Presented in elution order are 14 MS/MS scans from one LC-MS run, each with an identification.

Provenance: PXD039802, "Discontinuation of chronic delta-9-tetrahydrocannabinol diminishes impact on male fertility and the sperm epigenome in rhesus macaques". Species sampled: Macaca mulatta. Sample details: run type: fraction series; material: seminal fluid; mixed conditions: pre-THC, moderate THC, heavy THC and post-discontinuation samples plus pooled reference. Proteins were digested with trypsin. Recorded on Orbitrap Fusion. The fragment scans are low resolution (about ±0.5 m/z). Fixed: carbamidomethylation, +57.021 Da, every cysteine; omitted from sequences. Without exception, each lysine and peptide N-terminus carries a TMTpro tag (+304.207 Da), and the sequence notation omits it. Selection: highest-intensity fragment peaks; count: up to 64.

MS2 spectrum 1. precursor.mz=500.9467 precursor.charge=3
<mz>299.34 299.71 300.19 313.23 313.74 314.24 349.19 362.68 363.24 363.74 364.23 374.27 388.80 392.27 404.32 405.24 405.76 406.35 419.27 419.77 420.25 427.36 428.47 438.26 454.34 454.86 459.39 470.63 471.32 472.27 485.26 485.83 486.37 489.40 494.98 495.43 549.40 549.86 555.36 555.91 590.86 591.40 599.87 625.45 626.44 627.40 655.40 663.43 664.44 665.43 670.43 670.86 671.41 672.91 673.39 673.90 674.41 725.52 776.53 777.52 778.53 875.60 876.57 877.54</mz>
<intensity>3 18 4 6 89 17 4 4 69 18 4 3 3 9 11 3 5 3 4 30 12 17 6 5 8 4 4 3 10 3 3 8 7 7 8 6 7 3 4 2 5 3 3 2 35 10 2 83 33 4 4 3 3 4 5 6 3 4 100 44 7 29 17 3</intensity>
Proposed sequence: SPHVLCVTQR (0.99)
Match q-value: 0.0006
Protein match: Zona pellucida binding protein (ZPBP, A0A5F7Z7R6)
Taxon: Macaca mulatta
Peak identities:
- b(3)(2+), 313.74
- b(4)(2+), 363.24
- y(6)(2+), 388.80
- b(1), 392.27
- y(3), 404.32
- y(3) M+1, 405.24
- b(5)(2+), 419.77
- b(2)-H2O, 471.32
- b(2)-H2O M+1, 472.27
- y(4)-NH3, 486.37
- b(2), 489.40
- b(7)(2+), 549.40
- y(9)(2+), 555.36
- b(3), 626.44
- b(3) M+1, 627.40
- y(5), 663.43
- y(5) M+1, 664.44
- b(4), 725.52
- y(6), 776.53
- y(6) M+1, 777.52
- y(7), 875.60
- y(7) M+1, 876.57

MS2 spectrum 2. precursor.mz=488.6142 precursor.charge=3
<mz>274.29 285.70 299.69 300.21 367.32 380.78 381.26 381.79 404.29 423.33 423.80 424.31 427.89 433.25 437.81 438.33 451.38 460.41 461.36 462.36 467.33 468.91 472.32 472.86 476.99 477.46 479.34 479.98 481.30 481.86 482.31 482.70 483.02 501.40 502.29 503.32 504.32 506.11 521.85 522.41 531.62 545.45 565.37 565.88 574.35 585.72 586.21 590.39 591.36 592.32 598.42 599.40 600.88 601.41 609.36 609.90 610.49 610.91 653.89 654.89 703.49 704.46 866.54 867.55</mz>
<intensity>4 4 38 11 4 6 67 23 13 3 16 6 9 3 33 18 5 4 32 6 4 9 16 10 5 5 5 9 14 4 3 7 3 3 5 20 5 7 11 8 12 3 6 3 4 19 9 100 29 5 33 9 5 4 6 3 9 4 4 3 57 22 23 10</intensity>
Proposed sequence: GVHYISVSAAR (0.99)
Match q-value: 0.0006
Peak identities:
- b(3)(2+), 299.69
- b(4)(2+), 381.26
- y(4), 404.29
- b(5)(2+), 437.81
- b(2), 461.36
- b(2) M+1, 462.36
- b(6)-H2O(2+), 472.32
- b(6)(2+), 481.30
- y(9)(2+), 502.29
- y(5), 503.32
- y(5) M+1, 504.32
- b(7)-H2O(2+), 521.85
- b(8)(2+), 574.35
- y(6), 590.39
- y(6) M+1, 591.36
- b(3), 598.42
- b(3) M+1, 599.40
- b(9)(2+), 609.90
- y(7), 703.49
- y(7) M+1, 704.46
- y(8), 866.54
- y(8) M+1, 867.55

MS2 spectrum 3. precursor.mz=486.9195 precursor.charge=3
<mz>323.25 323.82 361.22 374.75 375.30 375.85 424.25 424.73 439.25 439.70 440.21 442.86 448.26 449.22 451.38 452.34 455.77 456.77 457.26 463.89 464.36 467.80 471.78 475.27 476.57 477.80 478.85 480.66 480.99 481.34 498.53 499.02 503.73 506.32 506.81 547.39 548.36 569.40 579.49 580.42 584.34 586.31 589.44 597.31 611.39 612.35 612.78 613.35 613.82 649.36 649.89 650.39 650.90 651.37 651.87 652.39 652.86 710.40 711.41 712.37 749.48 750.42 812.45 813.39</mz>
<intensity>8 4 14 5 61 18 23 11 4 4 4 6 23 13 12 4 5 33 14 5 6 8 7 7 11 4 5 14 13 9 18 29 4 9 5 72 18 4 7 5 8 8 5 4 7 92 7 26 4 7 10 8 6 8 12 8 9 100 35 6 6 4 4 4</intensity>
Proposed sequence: SGYHYVCLR (0.99)
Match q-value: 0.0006
Peak identities:
- b(4)(2+), 375.30
- y(6)(2+), 424.25
- y(3), 448.26
- b(5)(2+), 456.77
- parent-H2O(3+), 480.99
- y(4), 547.39
- y(4) M+1, 548.36
- a(3), 584.34
- b(7)(2+), 586.31
- b(3), 612.35
- y(5), 710.40
- y(5) M+1, 711.41
- b(4), 749.48

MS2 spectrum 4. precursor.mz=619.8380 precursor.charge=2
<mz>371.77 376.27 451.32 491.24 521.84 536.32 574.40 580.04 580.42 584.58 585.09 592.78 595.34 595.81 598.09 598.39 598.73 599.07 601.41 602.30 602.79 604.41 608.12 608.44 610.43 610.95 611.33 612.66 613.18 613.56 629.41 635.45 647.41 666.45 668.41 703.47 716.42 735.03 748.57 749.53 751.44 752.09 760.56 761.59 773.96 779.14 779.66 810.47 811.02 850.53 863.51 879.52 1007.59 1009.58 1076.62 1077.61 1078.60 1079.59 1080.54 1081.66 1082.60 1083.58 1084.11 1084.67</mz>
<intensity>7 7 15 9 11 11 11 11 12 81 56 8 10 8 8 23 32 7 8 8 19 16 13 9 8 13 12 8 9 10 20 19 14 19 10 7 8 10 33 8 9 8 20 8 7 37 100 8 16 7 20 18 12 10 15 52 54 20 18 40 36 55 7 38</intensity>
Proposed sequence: ACVIMQGR (0.90)
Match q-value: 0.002
Peak identities:
- b(1), 376.27
- y(4), 491.24
- b(2), 536.32
- y(5), 604.41
- parent-H2O(2+), 610.95
- b(3), 635.45
- y(6), 703.47
- b(4), 748.57
- b(4) M+1, 749.53
- y(7), 863.51
- b(5), 879.52
- b(6), 1007.59

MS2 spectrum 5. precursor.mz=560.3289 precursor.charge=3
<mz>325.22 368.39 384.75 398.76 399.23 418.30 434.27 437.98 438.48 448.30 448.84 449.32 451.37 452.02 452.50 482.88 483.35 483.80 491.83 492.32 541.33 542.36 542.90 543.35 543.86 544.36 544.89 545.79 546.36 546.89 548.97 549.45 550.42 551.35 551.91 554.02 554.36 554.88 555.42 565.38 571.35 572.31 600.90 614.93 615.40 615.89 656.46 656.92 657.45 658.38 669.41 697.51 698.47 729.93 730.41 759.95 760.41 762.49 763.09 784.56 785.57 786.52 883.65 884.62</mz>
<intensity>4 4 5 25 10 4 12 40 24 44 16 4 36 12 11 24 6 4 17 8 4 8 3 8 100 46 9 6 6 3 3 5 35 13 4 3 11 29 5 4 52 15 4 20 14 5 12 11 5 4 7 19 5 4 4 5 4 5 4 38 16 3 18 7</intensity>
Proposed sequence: EHPQVSFVK (0.99)
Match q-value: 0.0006
Peak identities:
- b(4)(2+), 398.76
- b(1), 434.27
- b(5)(2+), 448.30
- y(1), 451.37
- b(6)-H2O(2+), 482.88
- b(6)(2+), 491.83
- a(2), 543.35
- y(2), 550.42
- y(2) M+1, 551.35
- y(7)(2+), 554.88
- b(7)(2+), 565.38
- b(2), 571.35
- b(2) M+1, 572.31
- y(3), 697.51
- y(3) M+1, 698.47
- y(4), 784.56
- y(4) M+1, 785.57
- y(5), 883.65
- y(5) M+1, 884.62

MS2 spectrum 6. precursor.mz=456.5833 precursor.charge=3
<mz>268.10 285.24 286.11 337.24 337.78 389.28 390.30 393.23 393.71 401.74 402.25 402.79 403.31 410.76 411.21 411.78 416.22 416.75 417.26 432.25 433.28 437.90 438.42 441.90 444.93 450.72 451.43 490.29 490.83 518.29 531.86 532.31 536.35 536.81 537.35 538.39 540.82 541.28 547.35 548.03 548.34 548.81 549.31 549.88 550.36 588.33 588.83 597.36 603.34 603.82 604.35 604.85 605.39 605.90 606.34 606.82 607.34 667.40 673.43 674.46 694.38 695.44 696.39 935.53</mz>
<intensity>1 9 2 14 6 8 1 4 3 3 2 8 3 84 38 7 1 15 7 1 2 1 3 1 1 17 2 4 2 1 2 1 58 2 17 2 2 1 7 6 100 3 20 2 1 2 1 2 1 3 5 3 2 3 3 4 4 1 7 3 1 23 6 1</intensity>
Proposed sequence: QDFHFTLR (0.99)
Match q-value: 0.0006
Protein match: Hexosyltransferase (B3GALNT1, F6UCJ0)
Taxon: Macaca mulatta
Peak identities:
- y(5)(2+), 337.24
- y(3), 389.28
- y(3) M+1, 390.30
- y(6)(2+), 410.76
- b(4)(2+), 416.75
- b(1), 433.28
- parent-H2O(3+), 450.72
- b(5)(2+), 490.29
- y(4), 536.35
- b(6)(2+), 540.82
- b(2), 548.34
- y(5), 673.43
- y(5) M+1, 674.46
- b(3), 695.44
- b(3) M+1, 696.39
- y(7), 935.53

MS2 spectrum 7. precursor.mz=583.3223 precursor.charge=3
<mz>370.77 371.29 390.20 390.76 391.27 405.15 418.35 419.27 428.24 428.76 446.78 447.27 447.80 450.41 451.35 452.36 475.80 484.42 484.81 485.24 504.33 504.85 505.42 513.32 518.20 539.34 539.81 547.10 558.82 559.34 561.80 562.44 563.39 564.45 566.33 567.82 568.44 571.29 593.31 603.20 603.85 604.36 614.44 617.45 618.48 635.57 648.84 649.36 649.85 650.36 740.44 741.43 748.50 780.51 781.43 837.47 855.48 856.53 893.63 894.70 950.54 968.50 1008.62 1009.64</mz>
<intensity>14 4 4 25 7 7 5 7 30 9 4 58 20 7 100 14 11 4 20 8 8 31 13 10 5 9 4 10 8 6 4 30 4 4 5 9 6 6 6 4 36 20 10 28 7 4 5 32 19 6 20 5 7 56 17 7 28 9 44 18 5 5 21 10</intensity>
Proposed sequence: AQLYIDCEK (0.99)
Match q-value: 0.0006
Peak identities:
- y(3)(2+), 370.77
- b(4)(2+), 390.76
- y(4)(2+), 428.24
- b(5)(2+), 447.27
- y(1), 451.35
- y(1) M+1, 452.36
- y(5)-H2O(2+), 475.80
- y(5)(2+), 484.81
- b(2), 504.33
- b(6)(2+), 504.85
- y(2)-H2O, 562.44
- y(6)(2+), 566.33
- b(3), 617.45
- b(3) M+1, 618.48
- b(8)(2+), 649.36
- y(3), 740.44
- y(3) M+1, 741.43
- b(4), 780.51
- b(4) M+1, 781.43
- y(4)-H2O, 837.47
- y(4), 855.48
- y(4) M+1, 856.53
- b(5), 893.63
- b(5) M+1, 894.70
- y(5)-H2O, 950.54
- y(5), 968.50
- b(6), 1008.62
- b(6) M+1, 1009.64

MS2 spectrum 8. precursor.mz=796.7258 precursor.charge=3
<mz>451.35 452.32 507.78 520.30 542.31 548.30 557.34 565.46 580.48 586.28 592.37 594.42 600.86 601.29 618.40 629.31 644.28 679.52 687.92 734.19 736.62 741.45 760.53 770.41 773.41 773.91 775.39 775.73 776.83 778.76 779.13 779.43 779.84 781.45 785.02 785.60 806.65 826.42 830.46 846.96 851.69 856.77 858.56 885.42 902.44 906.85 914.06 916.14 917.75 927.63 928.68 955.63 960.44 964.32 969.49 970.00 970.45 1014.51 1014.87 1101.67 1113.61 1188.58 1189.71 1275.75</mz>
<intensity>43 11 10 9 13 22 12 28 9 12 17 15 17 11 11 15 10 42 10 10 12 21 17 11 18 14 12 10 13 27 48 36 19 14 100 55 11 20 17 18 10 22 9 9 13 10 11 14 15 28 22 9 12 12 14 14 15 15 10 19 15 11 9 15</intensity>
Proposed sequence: FAAFGESSSSGTEM(+15.99)NNK (0.99)
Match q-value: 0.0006
Protein match: Tubulin polymerization promoting protein family member 2 (TPPP2, F7GL65)
Taxon: Macaca mulatta
Peak identities:
- y(1), 451.35
- y(7)(2+), 557.34
- y(2), 565.46
- b(3), 594.42
- y(8)(2+), 600.86
- y(3), 679.52
- y(10)(2+), 687.92
- b(4), 741.45
- y(4), 826.42
- b(6), 927.63
- y(5), 955.63
- b(7), 1014.51
- b(8), 1101.67
- y(7), 1113.61
- b(9), 1188.58
- b(9) M+1, 1189.71
- b(10), 1275.75

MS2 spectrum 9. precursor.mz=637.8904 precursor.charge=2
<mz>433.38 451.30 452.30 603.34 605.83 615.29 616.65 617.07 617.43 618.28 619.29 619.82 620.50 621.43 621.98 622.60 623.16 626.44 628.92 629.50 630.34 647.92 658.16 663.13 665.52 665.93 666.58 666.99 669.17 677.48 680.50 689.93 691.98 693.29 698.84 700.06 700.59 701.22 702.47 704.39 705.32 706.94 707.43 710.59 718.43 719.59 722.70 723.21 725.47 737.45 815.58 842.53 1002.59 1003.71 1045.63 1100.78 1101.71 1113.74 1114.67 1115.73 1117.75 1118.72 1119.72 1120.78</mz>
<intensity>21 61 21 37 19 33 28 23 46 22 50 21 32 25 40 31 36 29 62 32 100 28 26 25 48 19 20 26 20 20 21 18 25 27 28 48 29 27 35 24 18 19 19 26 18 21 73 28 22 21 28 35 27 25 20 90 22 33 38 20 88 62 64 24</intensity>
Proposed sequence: QGLVIGLDR (0.90)
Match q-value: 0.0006
Protein match: Calaxin (CLXN, F7C9E2)
Taxon: Macaca mulatta
Peak identities:
- b(1), 433.38
- b(3), 603.34
- parent-H2O(2+), 628.92
- b(4), 702.47
- b(5), 815.58
- y(8), 842.53
- b(8), 1100.78
- b(8) M+1, 1101.71

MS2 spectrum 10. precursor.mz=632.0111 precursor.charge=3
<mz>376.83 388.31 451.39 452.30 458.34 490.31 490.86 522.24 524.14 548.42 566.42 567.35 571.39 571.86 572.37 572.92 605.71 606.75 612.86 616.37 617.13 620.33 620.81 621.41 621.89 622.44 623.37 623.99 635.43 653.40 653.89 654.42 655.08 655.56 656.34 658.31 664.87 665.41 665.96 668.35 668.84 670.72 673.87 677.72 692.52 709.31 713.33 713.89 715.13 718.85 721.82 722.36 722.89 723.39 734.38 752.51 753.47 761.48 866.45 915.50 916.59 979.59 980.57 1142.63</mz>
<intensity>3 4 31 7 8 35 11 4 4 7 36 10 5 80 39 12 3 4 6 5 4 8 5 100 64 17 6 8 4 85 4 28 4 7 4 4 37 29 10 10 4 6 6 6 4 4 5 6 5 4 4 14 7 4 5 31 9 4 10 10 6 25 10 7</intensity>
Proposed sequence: ENGFNIYVSDK (0.99)
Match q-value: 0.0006
Peak identities:
- y(1), 451.39
- y(1) M+1, 452.30
- y(5)(2+), 458.34
- b(6)(2+), 490.31
- y(2), 566.42
- y(2) M+1, 567.35
- y(7)(2+) or b(7)(2+), 571.86
- b(8)(2+), 621.41
- y(3)-H2O, 635.43
- y(3), 653.40
- b(9)(2+), 664.87
- y(9)(2+), 673.87
- y(4), 752.51
- y(4) M+1, 753.47
- b(5), 866.45
- y(5), 915.50
- y(5) M+1, 916.59
- b(6), 979.59
- b(6) M+1, 980.57

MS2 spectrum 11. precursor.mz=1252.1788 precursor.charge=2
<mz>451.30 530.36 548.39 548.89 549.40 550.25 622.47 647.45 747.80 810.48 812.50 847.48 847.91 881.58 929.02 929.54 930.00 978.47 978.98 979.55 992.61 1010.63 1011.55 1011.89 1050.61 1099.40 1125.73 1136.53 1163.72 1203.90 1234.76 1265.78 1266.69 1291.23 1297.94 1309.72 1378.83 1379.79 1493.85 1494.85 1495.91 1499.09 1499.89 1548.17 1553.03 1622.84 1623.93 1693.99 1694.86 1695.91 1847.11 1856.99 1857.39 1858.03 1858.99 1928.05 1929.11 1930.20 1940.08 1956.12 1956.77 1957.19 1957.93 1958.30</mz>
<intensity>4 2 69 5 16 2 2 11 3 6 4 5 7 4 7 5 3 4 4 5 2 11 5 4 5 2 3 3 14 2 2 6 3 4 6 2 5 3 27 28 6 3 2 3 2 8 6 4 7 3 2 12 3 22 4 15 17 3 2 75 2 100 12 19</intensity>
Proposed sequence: RPCFSALELDEAYVPK (0.99)
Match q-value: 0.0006
Peak identities:
- y(1), 451.30
- y(2), 548.39
- y(3), 647.45
- y(4), 810.48
- b(4)-H2O, 847.48
- y(5), 881.58
- b(13)(2+), 929.02
- y(6)-H2O, 992.61
- y(6), 1010.63
- y(6) M+1, 1011.55
- y(7), 1125.73
- b(7), 1136.53
- b(8), 1265.78
- b(8) M+1, 1266.69
- b(9), 1378.83
- b(9) M+1, 1379.79
- b(10), 1493.85
- b(10) M+1, 1494.85
- b(11), 1622.84
- b(11) M+1, 1623.93
- b(12), 1693.99
- b(13), 1856.99
- y(14)-H2O or a(14), 1928.05
- b(14), 1956.12

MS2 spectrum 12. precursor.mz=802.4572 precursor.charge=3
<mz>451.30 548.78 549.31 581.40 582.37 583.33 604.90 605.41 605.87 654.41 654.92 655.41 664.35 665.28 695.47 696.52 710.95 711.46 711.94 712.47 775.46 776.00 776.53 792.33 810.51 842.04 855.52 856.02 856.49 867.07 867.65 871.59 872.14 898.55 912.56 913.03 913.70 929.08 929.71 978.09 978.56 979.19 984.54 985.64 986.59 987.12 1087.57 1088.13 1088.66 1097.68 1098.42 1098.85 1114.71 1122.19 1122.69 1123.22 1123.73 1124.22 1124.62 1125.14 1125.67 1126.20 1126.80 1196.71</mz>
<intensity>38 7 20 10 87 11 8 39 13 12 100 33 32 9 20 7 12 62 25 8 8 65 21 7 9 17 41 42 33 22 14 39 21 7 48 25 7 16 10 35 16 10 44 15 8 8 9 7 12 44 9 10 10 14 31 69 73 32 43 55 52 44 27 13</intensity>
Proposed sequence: EDDKLVIECIMK (0.99)
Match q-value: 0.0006
Protein match: Fatty acid binding protein 4 (FABP4, F7GLY0)
Taxon: Macaca mulatta
Peak identities:
- y(1), 451.30
- b(4)(2+), 548.78
- b(2) or y(6)(2+), 549.31
- y(9)(3+), 581.40
- y(2), 582.37
- y(2) M+1, 583.33
- b(5)(2+), 605.41
- b(6)(2+), 654.92
- b(3), 664.35
- b(3) M+1, 665.28
- y(3), 695.47
- y(3) M+1, 696.52
- b(7)(2+), 711.46
- b(8)(2+), 776.00
- y(4), 855.52
- b(9)(2+), 856.02
- y(9)(2+), 871.59
- b(10)(2+), 912.56
- y(10)(2+), 929.08
- b(11)(2+), 978.09
- y(5), 984.54
- y(5) M+1, 985.64
- y(6), 1097.68
- y(7), 1196.71

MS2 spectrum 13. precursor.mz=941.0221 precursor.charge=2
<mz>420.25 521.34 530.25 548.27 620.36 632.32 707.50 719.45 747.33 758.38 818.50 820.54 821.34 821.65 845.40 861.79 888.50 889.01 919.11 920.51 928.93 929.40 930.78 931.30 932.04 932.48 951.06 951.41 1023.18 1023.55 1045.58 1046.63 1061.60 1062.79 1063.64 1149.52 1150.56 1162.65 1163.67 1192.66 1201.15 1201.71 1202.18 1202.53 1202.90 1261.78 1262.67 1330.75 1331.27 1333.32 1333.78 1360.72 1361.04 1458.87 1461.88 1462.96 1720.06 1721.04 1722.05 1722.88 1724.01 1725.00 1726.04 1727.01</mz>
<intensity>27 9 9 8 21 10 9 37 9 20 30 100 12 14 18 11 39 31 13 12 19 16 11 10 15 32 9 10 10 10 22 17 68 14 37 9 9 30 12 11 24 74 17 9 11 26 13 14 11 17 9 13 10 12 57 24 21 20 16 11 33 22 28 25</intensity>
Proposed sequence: DTVVVQDLGNIFTR (0.99)
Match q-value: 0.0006
Peak identities:
- b(1), 420.25
- b(2), 521.34
- b(3), 620.36
- y(5)-H2O, 632.32
- y(6), 707.50
- b(4), 719.45
- b(5), 818.50
- y(7), 820.54
- parent-H2O(2+), 932.48
- y(9)-H2O, 1045.58
- y(9)-H2O M+1, 1046.63
- b(7), 1061.60
- b(7) M+1, 1062.79
- y(9), 1063.64
- y(10), 1162.65
- y(10) M+1, 1163.67
- y(11), 1261.78
- y(11) M+1, 1262.67
- y(12), 1360.72
- b(11), 1458.87
- y(13), 1461.88
- y(13) M+1, 1462.96

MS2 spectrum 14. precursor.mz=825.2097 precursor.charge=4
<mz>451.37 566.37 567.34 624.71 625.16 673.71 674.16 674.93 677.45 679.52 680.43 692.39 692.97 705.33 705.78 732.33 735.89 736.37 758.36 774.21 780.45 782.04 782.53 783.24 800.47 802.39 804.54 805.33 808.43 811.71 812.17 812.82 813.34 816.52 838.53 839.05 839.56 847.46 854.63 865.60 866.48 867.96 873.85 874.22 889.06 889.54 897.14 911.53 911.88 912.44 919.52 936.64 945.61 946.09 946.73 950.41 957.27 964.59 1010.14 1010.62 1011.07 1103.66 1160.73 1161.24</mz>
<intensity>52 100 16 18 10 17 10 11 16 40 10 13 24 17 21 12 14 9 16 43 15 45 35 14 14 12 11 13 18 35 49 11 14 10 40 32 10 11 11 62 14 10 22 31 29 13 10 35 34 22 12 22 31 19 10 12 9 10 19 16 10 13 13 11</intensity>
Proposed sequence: GVQIQAHPSQLVLTLEGEDIGELDK (0.99)
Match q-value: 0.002
Peak identities:
- y(1), 451.37
- y(2), 566.37
- y(2) M+1, 567.34
- y(3), 679.52
- y(3) M+1, 680.43
- b(12)(2+), 782.04
- y(4), 808.43
- y(12)(2+), 812.17
- b(13)(2+), 838.53
- y(5), 865.60
- y(5) M+1, 866.48
- b(14)(2+), 889.06
- b(15)(2+), 945.61
- b(16)(2+), 1010.14
- b(19)(2+), 1160.73